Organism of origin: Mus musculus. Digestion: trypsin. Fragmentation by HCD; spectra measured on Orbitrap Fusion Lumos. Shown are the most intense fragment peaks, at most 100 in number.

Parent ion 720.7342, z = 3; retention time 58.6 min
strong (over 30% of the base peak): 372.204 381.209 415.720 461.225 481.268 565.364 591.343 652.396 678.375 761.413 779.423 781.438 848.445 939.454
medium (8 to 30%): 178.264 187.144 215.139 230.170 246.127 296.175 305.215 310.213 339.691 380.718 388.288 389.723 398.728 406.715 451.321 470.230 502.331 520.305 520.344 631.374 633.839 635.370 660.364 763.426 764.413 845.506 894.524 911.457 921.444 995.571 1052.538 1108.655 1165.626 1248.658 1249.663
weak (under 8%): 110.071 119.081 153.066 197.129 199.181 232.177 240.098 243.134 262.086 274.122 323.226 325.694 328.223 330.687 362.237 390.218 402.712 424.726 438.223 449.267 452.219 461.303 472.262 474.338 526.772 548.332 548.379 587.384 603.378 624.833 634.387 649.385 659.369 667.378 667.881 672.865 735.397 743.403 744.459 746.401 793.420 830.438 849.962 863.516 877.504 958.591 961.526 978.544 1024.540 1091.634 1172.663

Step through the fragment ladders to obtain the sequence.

Neutral mass 2159.181 Da (precursor m/z 720.7342, 3+).

y fragments, read from the C-terminus, starting with one water and one proton (19.018):
y2 565.364: +546.346 = maybe K(+304.21) + N; order not shown
y3 652.396: +87.032 = S
y4 781.438: +129.042 = E
y5 894.524: +113.086 = L/I
y6 995.571: +101.047 = T
y7 1108.655: +113.084 = L/I
Spacing between the final y ion and MH+: 1051.53 = a gap, not read here

b ladder, read from the N-terminal end, beginning with a proton (1.007):
b1 362.237: +361.230 = G with the terminal +304.21
b2 449.267: +87.030 = S
b3 520.305: +71.038 = A
b4 591.343: +71.038 = A
b5 678.375: +87.032 = S
b6 779.423: +101.048 = T
b7 939.454: +160.031 = C(+57.02)
b8 1052.538: +113.084 = L/I
b9 1165.626: +113.088 = L/I

These singly charged ions give only part of the sequence: [+304.2071]-GSAASTC[+57.0215]LLTLES(546.346 Da). L stands for leucine or isoleucine, which have the same mass.

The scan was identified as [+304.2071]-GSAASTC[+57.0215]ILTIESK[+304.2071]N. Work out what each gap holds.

546.346: K[+304.2071]N, 546.345 by calculation
Its calculated mass is 2159.175 Da, and the precursor gives 2159.181.

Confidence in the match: 0.99
Fragment ions: int(LT-CO) = 187.144; int(LT-H2O) = 197.129; int(LT) = 215.139; int(IE) = 243.134; int(C[+57.0215]I-CO) = 246.127; int(TC[+57.0215]) = 262.086; int(C[+57.0215]I) = 274.122; whole tag = 305.215; int(ILT-H2O) = 310.213; int(ILT) = 328.223; b1+ = 362.237; b2+ = 449.267; int(SK[+304.2071]-H2O) = 502.331; b3+ = 520.305; int(SK[+304.2071]) = 520.344; y2-NH3+ = 548.332; y2+ = 565.364; b4+ = 591.343; int(ESK[+304.2071]-H2O) = 631.374; y3-H2O+ = 634.387; y3-NH3+ = 635.370; int(ESK[+304.2071]) = 649.385; y3+ = 652.396; b5-H2O+ = 660.364; b5+ = 678.375; b6-H2O+ = 761.413; y4-H2O+ = 763.426; y4-NH3+ = 764.413; b6+ = 779.423; y4+ = 781.438; y5-NH3+ = 877.504; y5+ = 894.524; a7+ = 911.457; b7-H2O+ = 921.444; b7+ = 939.454; y6-NH3+ = 978.544; y6+ = 995.571; a8+ = 1024.540; b8+ = 1052.538; y7-NH3+ = 1091.634; y7+ = 1108.655; b9+ = 1165.626; b10-H2O+ = 1248.658; b10-H2O+ M+1 = 1249.663